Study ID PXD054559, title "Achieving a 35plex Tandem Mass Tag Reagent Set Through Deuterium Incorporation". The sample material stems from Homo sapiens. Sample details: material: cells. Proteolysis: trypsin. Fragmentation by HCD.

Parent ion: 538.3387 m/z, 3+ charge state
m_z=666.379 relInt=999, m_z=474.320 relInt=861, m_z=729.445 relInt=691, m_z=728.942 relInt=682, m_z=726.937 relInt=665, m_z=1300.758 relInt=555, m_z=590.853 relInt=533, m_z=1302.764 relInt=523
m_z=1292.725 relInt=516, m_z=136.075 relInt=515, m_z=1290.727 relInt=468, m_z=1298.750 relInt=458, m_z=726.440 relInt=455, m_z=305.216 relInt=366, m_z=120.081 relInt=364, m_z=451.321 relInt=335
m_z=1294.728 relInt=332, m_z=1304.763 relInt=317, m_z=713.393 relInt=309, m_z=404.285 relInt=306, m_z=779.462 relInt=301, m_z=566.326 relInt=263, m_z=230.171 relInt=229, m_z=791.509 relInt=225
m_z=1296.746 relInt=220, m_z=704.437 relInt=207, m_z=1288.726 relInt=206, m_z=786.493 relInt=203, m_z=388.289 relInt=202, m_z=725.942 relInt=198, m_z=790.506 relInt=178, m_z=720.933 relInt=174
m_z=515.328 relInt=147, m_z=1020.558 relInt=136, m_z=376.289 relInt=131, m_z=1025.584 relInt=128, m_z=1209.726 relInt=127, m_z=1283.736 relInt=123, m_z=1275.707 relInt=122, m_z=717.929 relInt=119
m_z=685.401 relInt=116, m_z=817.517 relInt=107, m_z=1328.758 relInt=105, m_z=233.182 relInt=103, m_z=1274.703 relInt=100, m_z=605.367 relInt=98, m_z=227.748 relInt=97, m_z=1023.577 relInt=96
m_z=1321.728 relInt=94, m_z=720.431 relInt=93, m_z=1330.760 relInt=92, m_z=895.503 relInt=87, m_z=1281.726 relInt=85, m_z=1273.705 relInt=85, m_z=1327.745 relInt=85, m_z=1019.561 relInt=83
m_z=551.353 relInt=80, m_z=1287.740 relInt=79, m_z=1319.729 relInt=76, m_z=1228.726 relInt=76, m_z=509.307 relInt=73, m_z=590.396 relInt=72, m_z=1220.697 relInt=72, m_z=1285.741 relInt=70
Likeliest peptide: [+304.2071]-VFDLLNRK[+304.2071] (very high)
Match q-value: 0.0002; From protein: Kinesin-like protein KIF2A (KIF2A, O00139); Position in protein: 374-381; Protein's organism: Homo sapiens; Measured neutral mass: 1611.994 Da; Residues the ladder does not order: L5-R7
Matched peaks:
y(1) +K[+304.2071]: 451.321
y(5)++: 474.320
y(7) +FD: 1209.726
y(7)++: 605.367
b(1) +[+304.2071]-V: 404.285
b(2) +F: 551.353
b(3) +D: 666.379
b(4) +L: 779.462
y(2)-NH3: 590.396
y(3)-NH3: 704.437
y(4)-NH3: 817.517
a(1): 376.289
immonium F: 120.081
cleaved tag: 305.216